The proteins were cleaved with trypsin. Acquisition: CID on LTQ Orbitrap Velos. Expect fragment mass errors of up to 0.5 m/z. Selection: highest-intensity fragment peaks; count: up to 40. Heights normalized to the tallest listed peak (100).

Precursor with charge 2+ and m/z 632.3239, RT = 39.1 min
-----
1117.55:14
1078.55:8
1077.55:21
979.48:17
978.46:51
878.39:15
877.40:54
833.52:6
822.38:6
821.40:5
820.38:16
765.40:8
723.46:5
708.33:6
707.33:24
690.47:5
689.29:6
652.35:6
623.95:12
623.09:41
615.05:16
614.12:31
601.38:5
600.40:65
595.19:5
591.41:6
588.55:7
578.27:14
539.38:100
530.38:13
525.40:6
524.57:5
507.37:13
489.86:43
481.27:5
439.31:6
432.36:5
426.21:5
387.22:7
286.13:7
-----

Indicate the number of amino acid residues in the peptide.
It has 11 residues.

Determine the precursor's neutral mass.
1262.633 Da, which is the difference m/z − 1.00728 multiplied by 2.

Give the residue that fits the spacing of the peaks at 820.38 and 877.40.
The distance between the peaks is 57.02, which fits the residue mass of glycine (G), 57.02.

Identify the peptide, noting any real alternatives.
* SVVTGLEM(ox)FHK [0.99]

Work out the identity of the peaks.
y4 (578.27), y5 (707.33), y6 (820.38), y7 (877.40), y7²⁺ (439.31), y8 (978.46), y8²⁺ (489.86), y9 (1077.55), y9²⁺ (539.38), b3 (286.13), b4 (387.22), b8 (833.52), b10 (1117.55), y5-H2O (689.29), y9-H2O²⁺ (530.38), b5-H2O (426.21), precursor-H2O²⁺ (623.09), y5 M+1 (708.33), y6 M+1 (821.40), y7 M+1 (878.39), y8 M+1 (979.48), y9 M+1 (1078.55)

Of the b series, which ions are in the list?
b3, b4, b8 and b10.

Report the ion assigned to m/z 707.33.
m/z 707.33 is labelled y5, which refers to the last 5 residues (EMFHK), charge 1+.

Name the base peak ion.
m/z 539.38, ion y9²⁺, the last 9 residues (VTGLEMFHK), charge 2+.

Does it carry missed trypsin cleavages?
None present.